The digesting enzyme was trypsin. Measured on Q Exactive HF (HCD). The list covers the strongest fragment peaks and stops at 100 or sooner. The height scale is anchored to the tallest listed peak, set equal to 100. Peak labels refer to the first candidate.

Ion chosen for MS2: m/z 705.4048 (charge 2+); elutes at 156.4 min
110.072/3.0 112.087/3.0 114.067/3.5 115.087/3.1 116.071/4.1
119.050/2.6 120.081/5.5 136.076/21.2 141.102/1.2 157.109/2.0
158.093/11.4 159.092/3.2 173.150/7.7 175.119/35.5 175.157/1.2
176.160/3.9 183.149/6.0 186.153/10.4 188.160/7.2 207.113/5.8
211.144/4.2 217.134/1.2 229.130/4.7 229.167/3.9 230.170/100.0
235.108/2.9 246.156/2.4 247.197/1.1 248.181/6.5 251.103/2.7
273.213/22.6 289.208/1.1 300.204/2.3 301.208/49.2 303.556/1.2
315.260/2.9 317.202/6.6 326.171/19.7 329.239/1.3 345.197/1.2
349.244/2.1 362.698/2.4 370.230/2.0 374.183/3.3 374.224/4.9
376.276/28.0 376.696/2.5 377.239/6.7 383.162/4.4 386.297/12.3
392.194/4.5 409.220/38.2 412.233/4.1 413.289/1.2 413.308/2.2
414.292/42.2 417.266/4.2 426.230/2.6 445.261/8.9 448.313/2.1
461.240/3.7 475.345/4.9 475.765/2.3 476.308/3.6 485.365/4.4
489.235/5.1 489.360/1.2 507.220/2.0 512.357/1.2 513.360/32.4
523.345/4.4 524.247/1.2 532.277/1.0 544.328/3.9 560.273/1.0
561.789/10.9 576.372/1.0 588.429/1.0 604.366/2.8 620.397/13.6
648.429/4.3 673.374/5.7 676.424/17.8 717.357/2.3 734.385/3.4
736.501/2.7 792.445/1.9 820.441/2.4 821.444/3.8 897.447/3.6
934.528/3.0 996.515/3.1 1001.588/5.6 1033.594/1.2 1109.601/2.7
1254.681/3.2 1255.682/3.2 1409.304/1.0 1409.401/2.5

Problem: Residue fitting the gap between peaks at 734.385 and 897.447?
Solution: Taking the difference yields 163.062, in agreement with tyrosine (Y), residue mass 163.063.

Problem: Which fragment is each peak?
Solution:
175.119	y1
246.156	y2
409.220	y3
524.247	y4
734.385	y6
897.447	y7
996.515	y8
1109.601	y9
301.208	b1
414.292	b2
513.360	b3
676.424	b4
1001.588	b7
157.109	y1-18
158.093	y1-17
229.130	y2-17
392.194	y3-17
507.220	y4-17
717.357	y6-17
273.213	a1
386.297	a2
485.365	a3
648.429	a4
183.149	internal PL-28
207.113	internal YA-28
211.144	internal PL
235.108	internal YA
326.171	internal PLD
489.235	internal YPLD
560.273	internal PLDYA
112.087	R-17 immonium
136.076	Y immonium
230.170	whole tag

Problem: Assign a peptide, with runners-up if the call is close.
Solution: [TMT6plex]-AIVYPLDYAR
How sure: confident, 99%

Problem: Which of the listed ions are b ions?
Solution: b1, b2, b3, b4 and b7.

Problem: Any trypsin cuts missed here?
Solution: Missed sites: 0.